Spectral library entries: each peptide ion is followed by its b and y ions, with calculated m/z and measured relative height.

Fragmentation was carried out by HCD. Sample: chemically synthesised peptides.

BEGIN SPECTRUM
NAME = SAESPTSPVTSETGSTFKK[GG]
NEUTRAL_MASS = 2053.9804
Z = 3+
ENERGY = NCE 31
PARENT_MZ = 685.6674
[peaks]
	131.081,689 (y1 2+)
	159.076,759 (b2)
	261.156,230 (y1)
	288.119,400 (b3)
	362.703,20 (y5 2+)
	375.151,230 (b4)
	389.251,200 (y2)
	441.738,50 (y7 2+)
	472.204,20 (b5)
	536.319,170 (y3)
	549.775,20 (y9 2+)
	573.251,40 (b6)
	600.299,50 (y10 2+)
	637.367,170 (y4)
	660.284,100 (b7)
	698.359,430 (y12 2+)
	724.399,240 (y5)
	741.875,220 (y13 2+)
	757.336,40 (b8)
	781.420,519 (y6)
	792.399,50 (y14 2+)
	840.926,999 (y15 2+)
	856.405,80 (b9)
	882.468,490 (y7)
	884.442,370 (y16 2+)
	948.963,70 (y17 2+)
	957.452,60 (b10)
	1011.511,140 (y8)
	1044.484,40 (b11)
	1098.543,250 (y9)
	1199.590,280 (y10)
	1274.575,20 (b13)
	1298.659,20 (y11)
	1395.711,260 (y12)
	1482.743,70 (y13)
END SPECTRUM

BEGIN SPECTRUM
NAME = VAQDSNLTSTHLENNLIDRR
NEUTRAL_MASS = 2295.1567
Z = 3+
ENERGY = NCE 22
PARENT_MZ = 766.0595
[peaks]
	166.114,82 (y2 2+)
	171.113,311 (b2)
	299.171,279 (b3)
	331.220,131 (y2)
	414.198,164 (b4)
	450.754,33 (y7 2+)
	501.230,66 (b5)
	515.275,33 (y8 2+)
	571.817,33 (y9 2+)
	615.273,33 (b6)
	640.347,33 (y10 2+)
	690.871,49 (y11 2+)
	728.357,115 (b7)
	734.387,213 (y12 2+)
	784.911,541 (y13 2+)
	841.453,246 (y14 2+)
	898.474,377 (y15 2+)
	941.990,541 (y16 2+)
	983.479,66 (b18 2+)
	999.504,999 (y17 2+)
	1063.533,590 (y18 2+)
	1099.051,131 (y19 2+)
END SPECTRUM

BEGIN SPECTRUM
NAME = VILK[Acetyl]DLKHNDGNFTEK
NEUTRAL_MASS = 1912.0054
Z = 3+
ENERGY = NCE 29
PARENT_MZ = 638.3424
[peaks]
	147.113,100 (y1)
	213.160,340 (b2)
	276.155,50 (y2)
	326.244,40 (b3)
	377.203,50 (y3)
	524.271,40 (y4)
	531.236,100 (y9 2+)
	595.283,30 (y10 2+)
	651.826,80 (y11 2+)
	695.336,110 (y6)
	709.339,190 (y12 2+)
	794.392,380 (y13 2+)
	810.363,60 (y7)
	850.934,999 (y14 2+)
	907.476,120 (y15 2+)
	924.406,80 (y8)
	1061.465,110 (y9)
END SPECTRUM

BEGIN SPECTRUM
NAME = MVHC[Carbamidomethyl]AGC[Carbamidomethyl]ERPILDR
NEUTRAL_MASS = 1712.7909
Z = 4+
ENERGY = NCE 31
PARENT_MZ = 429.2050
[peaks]
	175.119,350 (y1)
	231.116,20 (b2)
	264.607,20 (b4 2+)
	290.146,70 (y2)
	307.187,30 (y5 2+)
	353.519,20 (y8 3+)
	368.175,80 (b3)
	385.238,110 (y6 2+)
	403.230,110 (y3)
	449.548,20 (y11 3+)
	449.759,250 (y7 2+)
	495.235,799 (y12 3+)
	516.314,30 (y4)
	528.257,190 (y13 3+)
	529.774,380 (y8 2+)
	551.223,40 (b9 2+)
	558.285,829 (y9 2+)
	593.803,430 (y10 2+)
	613.367,180 (y5)
	656.291,40 (b11 2+)
	673.819,999 (y11 2+)
	742.348,40 (y12 2+)
END SPECTRUM

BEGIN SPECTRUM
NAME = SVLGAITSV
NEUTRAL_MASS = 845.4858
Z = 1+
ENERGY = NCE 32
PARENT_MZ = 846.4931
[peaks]
	187.108,218 (b2)
	205.118,141 (y2)
	300.192,128 (b3)
	306.166,192 (y3)
	357.213,269 (b4)
	419.250,77 (y4)
	428.250,999 (b5)
	541.334,166 (b6)
	547.309,26 (y6)
	642.382,141 (b7)
	660.393,64 (y7)
	729.414,26 (b8)
END SPECTRUM

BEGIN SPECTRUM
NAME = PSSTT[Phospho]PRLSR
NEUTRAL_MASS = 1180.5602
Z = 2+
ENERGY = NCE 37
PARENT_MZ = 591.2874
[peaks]
	175.119,539 (y1)
	185.092,320 (b2)
	262.151,90 (y2)
	272.124,150 (b3)
	314.698,999 (y5 2+)
	375.235,120 (y3)
	628.389,839 (y5)
END SPECTRUM

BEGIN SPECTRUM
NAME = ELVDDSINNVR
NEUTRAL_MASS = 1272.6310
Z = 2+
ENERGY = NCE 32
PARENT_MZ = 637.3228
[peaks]
	175.119,120 (y1)
	243.134,569 (b2)
	274.187,70 (y2)
	342.202,30 (b3)
	388.230,80 (y3)
	502.273,360 (y4)
	516.259,10 (y9 2+)
	615.357,200 (y5)
	702.389,470 (y6)
	817.416,430 (y7)
	932.443,999 (y8)
	1031.512,519 (y9)
END SPECTRUM

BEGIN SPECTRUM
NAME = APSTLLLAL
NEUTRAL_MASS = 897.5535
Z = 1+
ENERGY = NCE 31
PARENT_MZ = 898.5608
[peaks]
	169.097,200 (b2)
	203.139,100 (y2)
	357.177,220 (b4)
	470.261,759 (b5)
	583.345,999 (b6)
	696.429,559 (b7)
	767.466,140 (b8)
END SPECTRUM

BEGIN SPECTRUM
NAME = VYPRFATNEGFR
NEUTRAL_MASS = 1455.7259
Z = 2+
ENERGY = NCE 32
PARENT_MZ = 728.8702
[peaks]
	175.119,493 (y1)
	263.139,228 (b2)
	362.175,114 (y6 2+)
	379.209,809 (y3)
	508.251,63 (y4)
	516.293,152 (b4)
	568.280,76 (b10 2+)
	597.804,999 (y10 2+)
	622.294,76 (y5)
	679.336,164 (y11 2+)
	723.342,114 (y6)
	734.398,63 (b6)
	794.379,253 (y7)
	835.446,38 (b7)
	941.448,557 (y8)
	949.489,126 (b8)
	1078.532,557 (b9)
	1135.553,228 (b10)
	1194.601,63 (y10)
	1282.621,202 (b11)
END SPECTRUM

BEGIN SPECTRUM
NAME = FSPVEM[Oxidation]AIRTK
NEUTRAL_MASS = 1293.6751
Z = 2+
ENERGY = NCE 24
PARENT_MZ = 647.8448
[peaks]
	147.113,214 (y1)
	235.108,71 (b2)
	404.262,71 (y3)
	530.795,999 (y9 2+)
	574.311,107 (y10 2+)
	735.418,36 (y6)
	864.461,71 (y7)
	1060.582,71 (y9)
END SPECTRUM